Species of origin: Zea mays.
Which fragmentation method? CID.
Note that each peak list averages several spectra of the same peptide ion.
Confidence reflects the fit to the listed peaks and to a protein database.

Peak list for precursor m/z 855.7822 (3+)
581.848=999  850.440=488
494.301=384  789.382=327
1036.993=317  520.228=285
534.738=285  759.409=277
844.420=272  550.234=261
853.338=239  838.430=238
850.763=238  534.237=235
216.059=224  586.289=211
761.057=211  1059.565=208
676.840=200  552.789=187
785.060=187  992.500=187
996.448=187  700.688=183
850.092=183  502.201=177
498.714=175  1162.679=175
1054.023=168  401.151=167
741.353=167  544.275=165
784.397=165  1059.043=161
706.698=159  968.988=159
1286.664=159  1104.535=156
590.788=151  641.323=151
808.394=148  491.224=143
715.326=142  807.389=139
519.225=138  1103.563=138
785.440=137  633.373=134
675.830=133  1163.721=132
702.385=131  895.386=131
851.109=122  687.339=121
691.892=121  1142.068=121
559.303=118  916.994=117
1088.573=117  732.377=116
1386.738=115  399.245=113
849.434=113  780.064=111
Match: LTAYHESGHAIVALNTQGAHPIHK [firm]
Modifications: none
Chemical formula: C114H177N35O33
Calculated mass: 2564.3248 Da
Intensity explained: 37%
Order taken from the database: L1-T2, A3-Y4, S7-H9, T16-Q17, A19-H20, P21-K24
Peak assignments:
581.848=999[n/a]  850.440=488[prec-NH3 3+ iso1]
494.301=384[y4]  789.382=327[b15 2+]
1036.993=317[n/a]  520.228=285[n/a]
534.738=285[b10 2+ iso1]  759.409=277[y7]
844.420=272[n/a]  550.234=261[n/a]
853.338=239[n/a]  838.430=238[n/a]
850.763=238[prec-NH3 3+ iso2]  534.237=235[b10 2+]
216.059=224[n/a]  586.289=211[b5]
761.057=211[n/a]  1059.565=208[n/a]
676.840=200[n/a]  552.789=187[n/a]
785.060=187[n/a]  992.500=187[n/a]
996.448=187[b9]  700.688=183[n/a]
850.092=183[prec-NH3 3+]  502.201=177[n/a]
498.714=175[b9 2+]  1162.679=175[n/a]
1054.023=168[n/a]  401.151=167[n/a]
741.353=167[n/a]  544.275=165[n/a]
784.397=165[y22 3+]  1059.043=161[y20 2+]
706.698=159[n/a]  968.988=159[n/a]
1286.664=159[y12]  1104.535=156[n/a]
590.788=151[b11 2+]  641.323=151[n/a]
808.394=148[n/a]  491.224=143[n/a]
715.326=142[b6]  807.389=139[n/a]
519.225=138[n/a]  1103.563=138[n/a]
785.440=137[y15 2+]  633.373=134[n/a]
675.830=133[b13 2+]  1163.721=132[n/a]
702.385=131[y6]  895.386=131[n/a]
851.109=122[prec-NH3 3+ iso3]  687.339=121[a6]
691.892=121[n/a]  1142.068=121[n/a]
559.303=118[n/a]  916.994=117[y18-H2O 2+]
1088.573=117[n/a]  732.377=116[b14 2+]
1386.738=115[n/a]  399.245=113[n/a]
849.434=113[n/a]  780.064=111[n/a]